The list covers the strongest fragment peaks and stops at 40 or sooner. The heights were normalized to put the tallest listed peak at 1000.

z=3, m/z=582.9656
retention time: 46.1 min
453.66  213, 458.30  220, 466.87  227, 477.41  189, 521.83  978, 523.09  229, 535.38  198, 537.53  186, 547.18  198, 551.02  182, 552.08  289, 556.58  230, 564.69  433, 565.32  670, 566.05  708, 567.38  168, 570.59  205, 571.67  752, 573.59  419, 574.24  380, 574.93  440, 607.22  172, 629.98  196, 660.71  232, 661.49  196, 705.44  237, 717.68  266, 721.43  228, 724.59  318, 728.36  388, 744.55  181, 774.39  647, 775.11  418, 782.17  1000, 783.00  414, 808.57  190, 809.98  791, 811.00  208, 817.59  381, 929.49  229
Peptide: KYFEHINSPENQIK
Estimated confidence: 0.90
PTMs: none; Elemental formula: C79H119N21O24; Theoretical neutral mass: 1745.8737 Da; Cleavages seen: 5 of 13; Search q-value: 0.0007; Residues whose order the peaks leave open: Y2-H5, S8-Q12, I13-K14
Fragment assignments: 466.87 -> b7^2; 521.83 -> y9^2; 705.44 -> b5; 728.36 -> y6 or y12^2; 744.55 -> b12^2; 809.98 -> y13^2; 929.49 -> y8

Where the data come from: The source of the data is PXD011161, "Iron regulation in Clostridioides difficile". This sample is of Clostridioides difficile 050-P50-2011 origin. Conditions of this sample: material: cells (cytoplasmic proteome); genotype: wild type; treatment: high iron; dose: 15 µM iron; time: exponential growth phase; medium: Clostridium difficile minimal medium (CDMM). The digest was prepared with trypsin. The mass spectrometer used was LTQ Orbitrap Elite, with CID as the fragmentation method. Expect fragment mass errors of up to 0.5 m/z.